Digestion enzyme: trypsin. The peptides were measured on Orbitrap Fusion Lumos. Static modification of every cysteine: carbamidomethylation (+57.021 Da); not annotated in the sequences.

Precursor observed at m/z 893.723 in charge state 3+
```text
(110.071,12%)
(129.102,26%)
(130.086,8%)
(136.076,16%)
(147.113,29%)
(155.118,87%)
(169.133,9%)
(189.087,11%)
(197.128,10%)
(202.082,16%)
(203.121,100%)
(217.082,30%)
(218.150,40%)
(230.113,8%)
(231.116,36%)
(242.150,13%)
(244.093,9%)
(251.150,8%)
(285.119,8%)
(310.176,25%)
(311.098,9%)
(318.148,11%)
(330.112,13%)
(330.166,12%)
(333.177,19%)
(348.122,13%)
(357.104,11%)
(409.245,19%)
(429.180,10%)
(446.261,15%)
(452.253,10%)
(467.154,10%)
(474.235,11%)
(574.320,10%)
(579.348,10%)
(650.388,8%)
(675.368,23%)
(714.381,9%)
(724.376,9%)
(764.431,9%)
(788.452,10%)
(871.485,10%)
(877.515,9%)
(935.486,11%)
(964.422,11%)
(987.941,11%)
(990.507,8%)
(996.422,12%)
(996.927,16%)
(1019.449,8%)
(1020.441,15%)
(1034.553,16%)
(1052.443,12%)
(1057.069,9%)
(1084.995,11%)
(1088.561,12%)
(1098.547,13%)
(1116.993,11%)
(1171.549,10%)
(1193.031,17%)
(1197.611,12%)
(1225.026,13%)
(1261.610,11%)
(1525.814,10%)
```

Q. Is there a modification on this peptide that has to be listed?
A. Yes. Modification list: oxidation on M8 and oxidation on M15.

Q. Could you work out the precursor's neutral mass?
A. Computed: 2678.147 Da. Method: (m/z − 1.00728) × 3.

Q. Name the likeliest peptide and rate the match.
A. VMSELQDM[+15.9949]DESHYYM[+15.9949]ITQLDAK
Posterior probability: 0.99

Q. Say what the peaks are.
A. 147.11 = y1 +K, 218.15 = y2 +A, 333.18 = y3 +D, 446.26 = y4 +L, 574.32 = y5 +Q, 675.37 = y6 +T, 788.45 = y7 +I, 935.49 = y8 +M[+15.9949], 1098.55 = y9 +Y, 1261.61 = y10 +Y, 996.42 = y16++, 1116.99 = y18++ +LQ, 1225.03 = y20++ +SE, 231.12 = b2 +VM, 318.15 = b3 +S, 129.10 = y1-H2O, 130.09 = y1-NH3, 871.49 = y8-CH4SO, 1034.55 = y9-CH4SO, 1197.61 = y10-CH4SO, 964.42 = y16-CH4SO++, 1085.00 = y18-CH4SO++, 1193.03 = y20-CH4SO++, 429.18 = b4-H2O, 203.12 = a2, 189.09 = internal-SE-CO, 217.08 = internal-SE, 230.11 = internal-TQ, 242.15 = internal-LQ, 244.09 = internal-QD, 330.11 = internal-MSE-H2O, 330.17 = internal-SEL, 348.12 = internal-MSE, 110.07 = imm(H), 136.08 = imm(Y), 996.93 = y16++ M+1

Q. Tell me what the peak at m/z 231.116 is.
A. The signal at m/z 231.116 is annotated b2: the first 2 residues (VM), charge 1+.

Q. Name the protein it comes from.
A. Biopolymer transport protein ExbD/TolR (CLI71_07615, A0A0H5B023), residues 186 to 207 (not unique: other genes encoding it, 1).